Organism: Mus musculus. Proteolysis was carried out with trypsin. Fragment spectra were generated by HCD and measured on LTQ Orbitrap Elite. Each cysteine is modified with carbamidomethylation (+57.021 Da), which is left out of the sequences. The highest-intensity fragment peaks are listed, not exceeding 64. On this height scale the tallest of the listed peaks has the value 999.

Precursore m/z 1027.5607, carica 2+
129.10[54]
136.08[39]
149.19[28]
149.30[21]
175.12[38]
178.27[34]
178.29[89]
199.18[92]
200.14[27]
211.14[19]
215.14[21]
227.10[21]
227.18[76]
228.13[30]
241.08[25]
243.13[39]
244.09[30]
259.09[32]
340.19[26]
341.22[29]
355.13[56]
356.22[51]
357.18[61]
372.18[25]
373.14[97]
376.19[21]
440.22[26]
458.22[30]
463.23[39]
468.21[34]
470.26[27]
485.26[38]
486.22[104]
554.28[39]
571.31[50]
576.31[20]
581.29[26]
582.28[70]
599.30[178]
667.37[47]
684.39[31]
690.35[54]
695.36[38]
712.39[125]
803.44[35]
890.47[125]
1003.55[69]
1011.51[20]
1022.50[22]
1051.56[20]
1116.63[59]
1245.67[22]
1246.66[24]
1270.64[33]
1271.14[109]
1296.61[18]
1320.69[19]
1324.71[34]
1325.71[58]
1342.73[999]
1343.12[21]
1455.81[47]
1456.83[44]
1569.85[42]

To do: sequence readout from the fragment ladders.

Precursor: m/z 1027.5607; charge: 2+; neutral mass: 2053.107 Da.

y series, read from the C-terminus, beginning at water plus a proton (19.018):
y1 175.12: +156.10 = R
y3 376.19: +201.07 = a mass that would fit N + S
y4 463.23: +87.04 = S
y5 576.31: +113.08 = L/I
y6 690.35: +114.04 = N
y7 803.44: +113.09 = L/I
y8 890.47: +87.03 = S
y9 1003.55: +113.08 = L/I
y10 1116.63: +113.08 = L/I
y11 1245.67: +129.04 = E
y12 1342.73: +97.06 = P
y13 1455.81: +113.08 = L/I
y14 1569.85: +114.04 = N
From: last y ion; to: whole peptide (MH+); difference: 484.26 = a gap of unknown composition

b ladder, read from the N-terminal end, beginning with a proton (1.007):
b2 227.18: +226.17 = a mass that would fit L/I + L/I
b3 356.22: +129.04 = E
b4 485.26: +129.04 = E
b5 599.30: +114.04 = N
b6 712.39: +113.09 = L/I
b? 1051.56: +339.17 = a gap of unknown composition

These steps get as far as [226.17 Da]EENLPELLSLNLS[201.07 Da]R, leaving the gaps open. L stands for leucine or isoleucine, which have the same mass.

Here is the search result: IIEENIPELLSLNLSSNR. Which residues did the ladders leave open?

II accounts for the 226.17 gap (calc. 226.168).
SN accounts for the 201.07 gap (calc. 201.075).
Total: 2053.106 Da calculated, 2053.107 Da from the precursor.

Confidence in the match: very high
Ions assigned:
  175.12 y1
  376.19 y3
  463.23 y4
  576.31 y5
  690.35 y6
  803.44 y7
  890.47 y8
  1003.55 y9
  1116.63 y10
  1245.67 y11
  1342.73 y12
  1455.81 y13
  1569.85 y14
  227.18 b2
  356.22 b3
  485.26 b4
  599.30 b5
  712.39 b6
  1051.56 b9
  1324.71 y12-18
  1325.71 y12-17
  581.29 b5-18
  582.28 b5-17
  695.36 b6-17
  199.18 a2
  571.31 a5
  684.39 a6
  200.14 int NI-28
  211.14 int IP
  215.14 int IE-28
  227.10 int PE
  228.13 int NI
  241.08 int EE-18
  243.13 int IE
  244.09 int EN
  259.09 int EE
  340.19 int IPE
  341.22 int LNL
  355.13 int EEN-18
  357.18 int ENI
  372.18 int IEE
  373.14 int EEN
  486.22 int IEEN
  1246.66 y11 M+1